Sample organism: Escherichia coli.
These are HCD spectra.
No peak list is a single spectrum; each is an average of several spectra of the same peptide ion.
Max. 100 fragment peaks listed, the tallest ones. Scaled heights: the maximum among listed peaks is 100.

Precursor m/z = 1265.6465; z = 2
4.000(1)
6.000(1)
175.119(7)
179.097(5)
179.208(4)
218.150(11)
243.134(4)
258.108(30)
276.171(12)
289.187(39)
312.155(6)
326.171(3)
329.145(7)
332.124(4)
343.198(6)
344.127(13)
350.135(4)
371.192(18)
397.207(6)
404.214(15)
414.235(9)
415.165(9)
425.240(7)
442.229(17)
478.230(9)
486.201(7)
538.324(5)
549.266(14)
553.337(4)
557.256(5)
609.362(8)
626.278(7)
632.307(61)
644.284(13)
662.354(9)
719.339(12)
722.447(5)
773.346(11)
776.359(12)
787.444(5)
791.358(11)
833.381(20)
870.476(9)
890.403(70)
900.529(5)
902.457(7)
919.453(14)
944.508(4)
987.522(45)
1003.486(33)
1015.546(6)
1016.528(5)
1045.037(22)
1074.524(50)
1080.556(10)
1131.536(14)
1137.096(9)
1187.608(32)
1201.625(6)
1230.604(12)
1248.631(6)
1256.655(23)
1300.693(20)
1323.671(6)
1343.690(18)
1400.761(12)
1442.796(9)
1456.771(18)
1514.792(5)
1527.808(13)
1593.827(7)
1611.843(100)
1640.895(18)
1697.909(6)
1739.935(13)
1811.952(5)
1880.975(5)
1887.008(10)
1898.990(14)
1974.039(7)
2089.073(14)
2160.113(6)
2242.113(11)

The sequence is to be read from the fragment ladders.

The precursor ion at m/z 1265.6465 carries charge 2+, so its neutral mass is 2529.278 Da.

The y ions, taken from the C-terminus, build up from water plus a proton (19.018):
y2 218.150: +199.132 = possibly A + K (order not shown)
y3 289.187: +71.037 = A
y4 404.214: +115.027 = D
y6 632.307: +228.093 = possibly D + L/I, or E + V, or M + P, or N + N (order not shown)
y7 719.339: +87.032 = S
y8 776.359: +57.020 = G
y9 833.381: +57.022 = G
y10 890.403: +57.022 = G
y11 1003.486: +113.083 = L/I
y12 1074.524: +71.038 = A
y13 1187.608: +113.084 = L/I
y14 1300.693: +113.085 = L/I
y16 1514.792: +214.099 = possibly D + V (order not shown)
y17 1611.843: +97.051 = P
y18 1739.935: +128.092 = K
y19 1887.008: +147.073 = F
y20 1974.039: +87.031 = S
y21 2089.073: +115.034 = maybe D
y22 2160.113: +71.040 = A
Last y -> MH+ (whole peptide): 370.17 = a gap (residues unknown)

b series read N-terminus first; origin at a proton (1.007):
b? 258.108: +257.101 = possibly A + W, or E + Q (order not shown)
b? 371.192: +113.084 = L/I
b? 442.229: +71.037 = A
b? 557.256: +115.027 = maybe D
b? 644.284: +87.028 = S
b? 791.358: +147.074 = F
b? 919.453: +128.095 = K
b? 1131.536: +212.083 = possibly D + P (order not shown)
b? 1230.604: +99.068 = V
b? 1343.690: +113.086 = L/I
b? 1456.771: +113.081 = L/I
b? 1527.808: +71.037 = A
b? 1640.895: +113.087 = L/I
b? 1697.909: +57.014 = G
b? 1811.952: +114.043 = maybe N, or G + G
b? 1898.990: +87.038 = S
b? 2242.113: +343.123 = a gap (residues unknown)
Last b ion to MH+ minus water: 270.16 = possibly N + R (order not shown)

Between the cleavages of b 1131.536 and y 1514.792, by the precursor mass: 115.03 = D

Together the steps give <257.101>LA<115.027>SFKPDVLLALGGGS<228.093>DA<199.132>, with each open stretch written as its mass. Mass does not tell L from I, so L stands for either.

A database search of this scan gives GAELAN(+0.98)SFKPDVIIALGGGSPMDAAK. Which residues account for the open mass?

257.101: GAE, 257.101 by calculation
115.027: N(+0.98), 115.027 by calculation
228.093: PM, 228.093 by calculation
199.132: AK, 199.132 by calculation
Total: 2529.278 Da calculated, 2529.278 Da from the precursor.

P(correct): 99%
Peak assignments: 218.15 (y2) | 243.13 (internal EL) | 258.11 (b3) | 276.17 (internal FK) | 289.19 (y3) | 312.16 (internal PDV) | 332.12 (internal N(+0.98)SF-H2O) | 343.20 (a4) | 344.13 (internal PMD) | 350.14 (internal N(+0.98)SF) | 371.19 (b4) | 404.21 (y4) | 414.24 (a5) | 415.17 (internal PMDA) | 425.24 (internal PDVI) | 442.23 (b5) | 478.23 (internal N(+0.98)SFK) | 486.20 (internal PMDAA) | 538.32 (internal PDVII) | 557.26 (b6) | 609.36 (internal PDVIIA) | 626.28 (b7-H2O) | 632.31 (y6) | 644.28 (b7) | 719.34 (y7) | 773.35 (b8-H2O) | 776.36 (y8) | 791.36 (b8) | 833.38 (y9) | 870.48 (y18++) | 890.40 (y10) | 919.45 (b9) | 987.52 (y20++) | 1003.49 (y11) | 1045.04 (y21++) | 1074.52 (y12) | 1080.56 (y22++) | 1131.54 (b11) | 1137.10 (y23++) | 1187.61 (y13) | 1201.63 (y24++) | 1230.60 (b12) | 1256.66 (p-H2O++) | 1300.69 (y14) | 1343.69 (b13) | 1456.77 (b14) | 1514.79 (y16) | 1527.81 (b15) | 1593.83 (y17-H2O) | 1611.84 (y17) | 1640.90 (b16) | 1697.91 (b17) | 1739.94 (y18) | 1811.95 (b19) | 1880.98 (b20-H2O) | 1887.01 (y19) | 1898.99 (b20) | 1974.04 (y20) | 2089.07 (y21) | 2160.11 (y22) | 2242.11 (b23)